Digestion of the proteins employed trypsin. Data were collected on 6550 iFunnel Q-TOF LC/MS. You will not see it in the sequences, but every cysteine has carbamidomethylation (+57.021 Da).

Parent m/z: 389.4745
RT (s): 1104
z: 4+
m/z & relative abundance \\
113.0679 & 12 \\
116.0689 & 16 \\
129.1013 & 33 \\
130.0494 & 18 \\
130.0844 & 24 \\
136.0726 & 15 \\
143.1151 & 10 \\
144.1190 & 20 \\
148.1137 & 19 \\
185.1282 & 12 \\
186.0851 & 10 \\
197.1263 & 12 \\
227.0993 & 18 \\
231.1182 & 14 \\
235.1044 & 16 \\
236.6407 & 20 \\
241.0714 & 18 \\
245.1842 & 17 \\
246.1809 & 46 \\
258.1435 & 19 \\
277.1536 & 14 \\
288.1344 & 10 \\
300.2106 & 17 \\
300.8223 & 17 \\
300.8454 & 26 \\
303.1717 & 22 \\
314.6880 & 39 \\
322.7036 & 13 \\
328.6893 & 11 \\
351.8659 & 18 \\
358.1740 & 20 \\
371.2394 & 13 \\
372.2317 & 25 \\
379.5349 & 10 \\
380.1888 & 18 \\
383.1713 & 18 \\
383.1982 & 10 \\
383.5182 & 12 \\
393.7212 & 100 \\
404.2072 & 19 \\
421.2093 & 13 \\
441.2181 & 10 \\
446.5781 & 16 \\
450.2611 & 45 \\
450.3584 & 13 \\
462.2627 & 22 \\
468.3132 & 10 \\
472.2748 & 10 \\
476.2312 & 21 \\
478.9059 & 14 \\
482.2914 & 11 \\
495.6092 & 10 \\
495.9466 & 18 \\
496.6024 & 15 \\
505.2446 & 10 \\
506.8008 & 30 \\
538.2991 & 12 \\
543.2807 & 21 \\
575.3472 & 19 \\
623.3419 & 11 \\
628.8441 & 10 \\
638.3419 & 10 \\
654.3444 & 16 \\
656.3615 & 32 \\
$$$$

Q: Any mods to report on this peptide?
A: No.

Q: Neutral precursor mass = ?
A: The value is 1553.869 Da, the product of (m/z − 1.00728) and 4.

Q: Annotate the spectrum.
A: 246.1809 y2; 472.2748 y4; 236.6407 y4^2; 393.7212 y7^2; 450.2611 y8^2; 506.8008 y9^2; 628.8441 y11^2; 462.2627 y12^3; 543.2807 b5; 656.3615 b6; 328.6893 b6^2; 129.1013 y1-H2O; 130.0844 y1-NH3; 638.3419 b6-H2O; 143.1151 a2

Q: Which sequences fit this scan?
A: AVKDELLGEKPEVK (confidence 0.99)